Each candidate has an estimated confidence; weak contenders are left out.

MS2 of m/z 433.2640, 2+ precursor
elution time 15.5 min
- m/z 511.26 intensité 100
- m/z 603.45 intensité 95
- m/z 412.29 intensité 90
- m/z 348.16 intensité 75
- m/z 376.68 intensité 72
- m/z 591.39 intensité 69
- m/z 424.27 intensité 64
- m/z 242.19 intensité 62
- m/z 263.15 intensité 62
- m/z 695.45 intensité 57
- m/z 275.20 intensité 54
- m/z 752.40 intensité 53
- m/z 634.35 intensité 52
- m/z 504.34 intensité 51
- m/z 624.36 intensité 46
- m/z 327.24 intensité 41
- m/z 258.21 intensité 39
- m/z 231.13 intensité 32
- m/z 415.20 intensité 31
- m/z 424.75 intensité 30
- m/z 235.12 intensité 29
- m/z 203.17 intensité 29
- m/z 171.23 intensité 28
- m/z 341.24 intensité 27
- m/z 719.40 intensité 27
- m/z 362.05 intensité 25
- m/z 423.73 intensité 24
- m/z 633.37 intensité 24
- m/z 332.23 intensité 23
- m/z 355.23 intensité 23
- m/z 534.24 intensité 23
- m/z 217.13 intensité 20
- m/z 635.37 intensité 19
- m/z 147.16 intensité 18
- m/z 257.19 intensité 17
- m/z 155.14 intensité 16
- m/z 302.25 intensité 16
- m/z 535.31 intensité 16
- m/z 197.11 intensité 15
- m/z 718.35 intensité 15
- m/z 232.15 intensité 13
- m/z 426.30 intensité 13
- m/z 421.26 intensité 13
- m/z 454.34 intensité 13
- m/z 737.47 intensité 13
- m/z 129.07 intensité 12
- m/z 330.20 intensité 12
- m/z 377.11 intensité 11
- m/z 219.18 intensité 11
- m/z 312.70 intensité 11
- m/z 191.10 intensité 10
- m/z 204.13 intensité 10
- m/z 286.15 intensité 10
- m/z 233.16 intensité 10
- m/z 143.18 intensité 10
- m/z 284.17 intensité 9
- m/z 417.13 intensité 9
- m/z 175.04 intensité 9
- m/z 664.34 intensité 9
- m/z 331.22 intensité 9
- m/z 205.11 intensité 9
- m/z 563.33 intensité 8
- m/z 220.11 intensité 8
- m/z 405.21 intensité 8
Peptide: LGALVHQK, 99%
Chemical formula: C39H68N12O10 | Calculated monoisotopic mass: 864.5181 Da | Error: -5.4 ppm | Cleavages seen: 7 of 7 | Order not shown by the fragments: none
Peak labels:
147.16  y(1)+
275.20  y(2)+
412.29  y(3)+
511.26  y(4)+
624.36  y(5)+
312.70  y(5)++
695.45  y(6)+
348.16  y(6)++
752.40  y(7)+
376.68  y(7)++
171.23  b(2)+
242.19  b(3)+
355.23  b(4)+
454.34  b(5)+
591.39  b(6)+
719.40  b(7)+
257.19  y(2)-H2O+
143.18  a(2)+
424.27  p-H2O++

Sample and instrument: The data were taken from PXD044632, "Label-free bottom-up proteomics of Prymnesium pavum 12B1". Organism(s): Prymnesium parvum. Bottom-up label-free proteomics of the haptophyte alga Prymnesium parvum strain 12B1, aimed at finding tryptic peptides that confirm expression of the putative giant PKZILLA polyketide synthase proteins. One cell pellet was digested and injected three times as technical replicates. Recorded for this sample: strain: 12B1; material: lyophilized cell pellet; extract: tryptic peptides (urea/SDS lysate). The protein sample was treated with trypsin for digestion. Spectra were recorded on Orbitrap Fusion using CID fragmentation. Expect fragment mass errors of up to 0.5 m/z.